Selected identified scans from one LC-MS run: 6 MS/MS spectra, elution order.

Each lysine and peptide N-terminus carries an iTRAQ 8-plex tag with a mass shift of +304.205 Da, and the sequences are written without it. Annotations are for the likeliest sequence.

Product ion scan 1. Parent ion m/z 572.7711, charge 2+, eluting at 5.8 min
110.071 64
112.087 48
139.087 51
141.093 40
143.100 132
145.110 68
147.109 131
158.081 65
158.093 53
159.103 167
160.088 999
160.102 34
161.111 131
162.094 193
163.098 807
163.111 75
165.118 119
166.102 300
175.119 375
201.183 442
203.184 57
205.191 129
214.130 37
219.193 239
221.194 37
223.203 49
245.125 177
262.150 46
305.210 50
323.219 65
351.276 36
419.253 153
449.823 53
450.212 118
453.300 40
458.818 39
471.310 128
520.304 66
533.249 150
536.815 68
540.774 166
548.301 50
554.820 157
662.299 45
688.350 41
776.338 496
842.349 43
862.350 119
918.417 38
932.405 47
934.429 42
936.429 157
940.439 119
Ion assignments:
175.12	y1 +R
262.15	y2 +S
450.21	y4 +GM
419.25	b1 +N
548.30	b2 +E
158.09	y1-NH3
245.13	y2-NH3
533.25	y5-CH4SO
520.30	a2
540.77	parent-CH4SO²⁺
112.09	Imm-R-NH3
305.21	whole tag
Peptide call: NEM[+15.9949]GMSR (prob. 0.90)
Intensity explained: 19%
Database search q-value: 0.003
Measured neutral mass: 1143.528 Da

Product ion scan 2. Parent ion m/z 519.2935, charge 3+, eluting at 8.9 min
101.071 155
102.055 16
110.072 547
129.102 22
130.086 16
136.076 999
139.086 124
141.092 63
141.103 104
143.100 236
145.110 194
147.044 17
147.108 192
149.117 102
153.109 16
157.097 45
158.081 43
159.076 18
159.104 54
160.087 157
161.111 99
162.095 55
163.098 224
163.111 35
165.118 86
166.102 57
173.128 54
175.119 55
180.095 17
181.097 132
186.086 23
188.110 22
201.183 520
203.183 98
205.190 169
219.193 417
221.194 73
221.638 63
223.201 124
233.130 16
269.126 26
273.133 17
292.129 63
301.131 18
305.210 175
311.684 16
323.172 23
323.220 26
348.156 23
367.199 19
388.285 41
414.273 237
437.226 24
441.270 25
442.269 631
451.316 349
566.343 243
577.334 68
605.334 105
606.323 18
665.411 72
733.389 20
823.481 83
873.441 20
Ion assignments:
451.32	y1 +K
566.34	y2 +D
665.41	y3 +V
823.48	y5 +GT
442.27	b1 +H
221.64	b1²⁺
605.33	b2 +Y
733.39	b3 +Q
367.20	b3²⁺
873.44	b5-H2O
437.23	b5-H2O²⁺
414.27	a1
577.33	a2
159.08	internal GT
186.09	internal QG
292.13	internal YQ
101.07	Imm-Q
110.07	Imm-H
136.08	Imm-Y
305.21	whole tag
Peptide call: HYQGTVDK (prob. 0.99)
Intensity explained: 50%
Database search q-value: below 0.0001
Measured neutral mass: 1554.859 Da

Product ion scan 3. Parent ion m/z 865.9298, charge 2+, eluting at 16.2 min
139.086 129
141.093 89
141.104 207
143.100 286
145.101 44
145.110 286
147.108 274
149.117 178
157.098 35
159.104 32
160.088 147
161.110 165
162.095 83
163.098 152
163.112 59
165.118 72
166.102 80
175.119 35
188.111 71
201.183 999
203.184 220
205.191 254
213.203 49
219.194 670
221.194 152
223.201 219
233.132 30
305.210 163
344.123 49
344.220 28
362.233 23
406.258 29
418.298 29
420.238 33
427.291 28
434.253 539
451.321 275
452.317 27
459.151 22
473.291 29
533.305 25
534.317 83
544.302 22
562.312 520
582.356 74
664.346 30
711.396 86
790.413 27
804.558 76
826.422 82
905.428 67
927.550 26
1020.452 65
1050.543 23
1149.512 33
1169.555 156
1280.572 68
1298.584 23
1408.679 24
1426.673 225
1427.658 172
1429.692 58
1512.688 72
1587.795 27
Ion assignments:
451.32	y1 +K
582.36	y2 +M
711.40	y3 +E
826.42	y4 +D
1169.56	y7 +PMD
434.25	b1 +E
562.31	b2 +Q
790.41	b4 +PM
905.43	b5 +D
1020.45	b6 +D
1149.51	b7 +E
1280.57	y8-NH3
544.30	b2-H2O
406.26	a1
534.32	a2
344.12	internal PMD
459.15	internal PMDD
305.21	whole tag
Peptide call: EQPMDDEMK (prob. 0.99)
Intensity explained: 28%
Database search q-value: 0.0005
Measured neutral mass: 1729.845 Da

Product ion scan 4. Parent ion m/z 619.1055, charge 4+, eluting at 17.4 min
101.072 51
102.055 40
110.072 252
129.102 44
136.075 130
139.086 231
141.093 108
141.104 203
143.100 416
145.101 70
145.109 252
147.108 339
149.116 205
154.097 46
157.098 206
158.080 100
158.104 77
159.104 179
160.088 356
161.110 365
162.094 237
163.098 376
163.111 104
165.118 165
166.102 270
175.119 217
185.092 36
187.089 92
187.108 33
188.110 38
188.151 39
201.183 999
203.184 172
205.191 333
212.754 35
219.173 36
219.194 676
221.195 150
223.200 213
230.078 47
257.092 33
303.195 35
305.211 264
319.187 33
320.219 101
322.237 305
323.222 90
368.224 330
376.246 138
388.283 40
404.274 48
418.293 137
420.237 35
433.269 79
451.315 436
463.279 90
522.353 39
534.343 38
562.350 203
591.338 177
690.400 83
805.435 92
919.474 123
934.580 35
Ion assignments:
451.32	y1 +K
376.25	b1 +A
433.27	b2 +G
591.34	b4 +TG
690.40	b5 +V
805.44	b6 +D
919.47	b7 +N
305.21	whole tag
Peptide call: AGTGVDNVDVDAATKK (prob. 0.90)
Intensity explained: 13%
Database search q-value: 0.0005
Measured neutral mass: 2472.393 Da

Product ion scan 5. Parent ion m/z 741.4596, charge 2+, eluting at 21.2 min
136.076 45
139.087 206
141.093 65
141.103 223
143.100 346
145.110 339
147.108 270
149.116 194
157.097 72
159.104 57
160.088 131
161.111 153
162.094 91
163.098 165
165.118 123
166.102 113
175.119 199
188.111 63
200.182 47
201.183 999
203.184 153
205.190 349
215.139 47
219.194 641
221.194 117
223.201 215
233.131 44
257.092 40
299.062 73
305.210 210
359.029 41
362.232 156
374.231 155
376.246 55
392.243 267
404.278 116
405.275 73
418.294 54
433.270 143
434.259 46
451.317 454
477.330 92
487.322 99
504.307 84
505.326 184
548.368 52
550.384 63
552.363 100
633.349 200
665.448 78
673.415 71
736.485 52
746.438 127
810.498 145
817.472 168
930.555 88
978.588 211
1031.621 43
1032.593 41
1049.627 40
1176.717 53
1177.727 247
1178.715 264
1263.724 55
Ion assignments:
451.32	y1 +K
552.36	y2 +T
665.45	y3 +L
736.49	y4 +A
362.23	b1 +G
433.27	b2 +A
504.31	b3 +A
633.35	b4 +E
746.44	b5 +L
817.47	b6 +A
930.56	b7 +L
405.28	a2
305.21	whole tag
Peptide call: GAAELALTK (prob. 0.99)
Intensity explained: 20%
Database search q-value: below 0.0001
Measured neutral mass: 1480.905 Da

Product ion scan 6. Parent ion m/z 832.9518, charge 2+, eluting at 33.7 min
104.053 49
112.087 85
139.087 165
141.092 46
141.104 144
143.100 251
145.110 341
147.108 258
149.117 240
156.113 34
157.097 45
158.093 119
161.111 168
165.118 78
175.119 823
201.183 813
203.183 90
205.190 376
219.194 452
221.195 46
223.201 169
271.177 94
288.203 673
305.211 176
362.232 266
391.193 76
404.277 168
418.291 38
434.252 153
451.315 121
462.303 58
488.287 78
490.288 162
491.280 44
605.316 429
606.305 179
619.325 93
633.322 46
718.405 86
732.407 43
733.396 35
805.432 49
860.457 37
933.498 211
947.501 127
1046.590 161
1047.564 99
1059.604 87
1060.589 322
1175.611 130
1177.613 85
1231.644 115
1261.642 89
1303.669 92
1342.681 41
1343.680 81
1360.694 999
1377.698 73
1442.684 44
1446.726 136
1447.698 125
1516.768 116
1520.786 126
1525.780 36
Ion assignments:
175.12	y1 +R
288.20	y2 +I
488.29	y4 +AE
619.33	y5 +M
732.41	y6 +I
860.46	y7 +Q
947.50	y8 +S
1060.59	y9 +L
1175.61	y10 +D
1303.67	y11 +Q
362.23	b1 +G
490.29	b2 +Q
605.32	b3 +D
718.41	b4 +L
805.43	b5 +S
933.50	b6 +Q
1046.59	b7 +I
1177.61	b8 +M
1377.70	b10 +AE
158.09	y1-NH3
271.18	y2-NH3
1231.64	b9-NH3
1360.69	b10-NH3
462.30	a2
104.05	Imm-M
112.09	Imm-R-NH3
305.21	whole tag
Peptide call: GQDLSQIMAEIR (prob. 0.99)
Intensity explained: 50%
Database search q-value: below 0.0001
Measured neutral mass: 1663.889 Da

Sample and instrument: This sample is of Acanthochromis polyacanthus origin. Sample details: material: whole brain; time: juvenile, 5 weeks old; extract: protein, tryptic peptides, SCX fractionated; mixed channels: control and elevated CO2 (short-term, long-term, inter-generational) for sensitive and tolerant parental phenotypes. Enzymatic digestion was performed using trypsin. Which instrument? Q Exactive HF.